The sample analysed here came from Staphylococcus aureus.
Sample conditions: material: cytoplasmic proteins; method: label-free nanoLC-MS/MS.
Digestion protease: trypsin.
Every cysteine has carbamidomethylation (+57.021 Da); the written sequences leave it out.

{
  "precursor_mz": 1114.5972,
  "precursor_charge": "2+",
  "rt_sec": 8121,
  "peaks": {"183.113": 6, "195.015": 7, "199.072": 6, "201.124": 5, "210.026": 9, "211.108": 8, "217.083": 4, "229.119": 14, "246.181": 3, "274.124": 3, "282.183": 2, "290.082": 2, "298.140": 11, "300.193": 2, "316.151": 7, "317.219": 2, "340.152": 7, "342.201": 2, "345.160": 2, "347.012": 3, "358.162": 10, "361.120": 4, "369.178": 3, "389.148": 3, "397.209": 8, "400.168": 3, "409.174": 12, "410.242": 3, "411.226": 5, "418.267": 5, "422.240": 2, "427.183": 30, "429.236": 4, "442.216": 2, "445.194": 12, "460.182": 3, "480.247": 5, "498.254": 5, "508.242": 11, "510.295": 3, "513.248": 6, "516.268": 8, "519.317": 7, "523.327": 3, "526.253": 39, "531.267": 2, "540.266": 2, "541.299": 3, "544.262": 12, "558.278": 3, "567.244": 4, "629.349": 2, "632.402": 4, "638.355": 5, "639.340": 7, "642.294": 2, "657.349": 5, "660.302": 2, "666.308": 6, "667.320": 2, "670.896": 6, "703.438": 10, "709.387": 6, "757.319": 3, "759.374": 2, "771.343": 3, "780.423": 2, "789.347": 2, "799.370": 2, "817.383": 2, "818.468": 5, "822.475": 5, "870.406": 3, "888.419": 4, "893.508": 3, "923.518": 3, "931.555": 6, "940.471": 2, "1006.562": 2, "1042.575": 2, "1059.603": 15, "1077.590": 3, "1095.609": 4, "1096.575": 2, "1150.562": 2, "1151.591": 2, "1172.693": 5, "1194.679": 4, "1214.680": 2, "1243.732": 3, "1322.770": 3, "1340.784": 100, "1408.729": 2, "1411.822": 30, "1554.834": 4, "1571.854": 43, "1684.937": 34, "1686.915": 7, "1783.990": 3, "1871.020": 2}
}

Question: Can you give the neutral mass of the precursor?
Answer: 2227.180 Da, found by subtracting 1.00728 from the m/z and multiplying the difference by 2.

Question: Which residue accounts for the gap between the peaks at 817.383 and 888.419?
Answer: Between the peaks lies a gap of 71.036, matching alanine (A), for which the residue mass is 71.037.

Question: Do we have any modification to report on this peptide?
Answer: Modifications to report: none.

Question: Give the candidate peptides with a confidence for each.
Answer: EVESVICAPAIQLDALTTAVK
Assignment confidence: almost certain

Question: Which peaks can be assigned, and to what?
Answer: 1340.784 = y13, 1571.854 = y15, 526.253 = b5-18, 1684.937 = y16, 1411.822 = y14, 427.183 = b4-18, 1059.603 = y10, 229.119 = b2, 544.262 = b5, 445.194 = b4, 298.140 = internal VES-18, 703.438 = y7, 358.162 = b3, 211.108 = b2-18, 516.268 = a5, 340.152 = b3-18, 519.317 = y5, 316.151 = internal VES, 639.340 = b6-18, 931.555 = y9, 199.072 = internal ES-18, 670.896 = y13^2+, 818.468 = y8, 201.124 = a2, 657.349 = b6, 1172.693 = y11, 638.355 = internal PAIQLD, 418.267 = y4, 217.083 = internal ES, 429.236 = internal ESVI, 1554.834 = y15-17, 632.402 = y6, 888.419 = b8, 274.124 = internal IC, 400.168 = internal CAPA, 1783.990 = y17, 246.181 = y2, 1243.732 = y12, 1322.770 = y13-18, 410.242 = internal PAIQ, 870.406 = b8-18, 523.327 = internal PAIQL, 817.383 = b7, 317.219 = y3, 345.160 = internal ICA, 1151.591 = b11-18, 282.183 = internal PAI, 799.370 = b7-18, 1871.020 = y18, 1042.575 = y10-17, 629.349 = a6, 300.193 = y3-17, 442.216 = internal ICAP

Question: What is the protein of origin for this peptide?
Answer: Triosephosphate isomerase (tpiA, P68823), residues 34 to 54; number of other genes with the same peptide: 1.

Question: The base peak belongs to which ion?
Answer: The ion at m/z 1340.784 is y13, corresponding to the last 13 residues (PAIQLDALTTAVK), charge 1+.

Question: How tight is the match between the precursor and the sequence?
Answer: theoretical_mz=1114.5958; error=+1.3 ppm.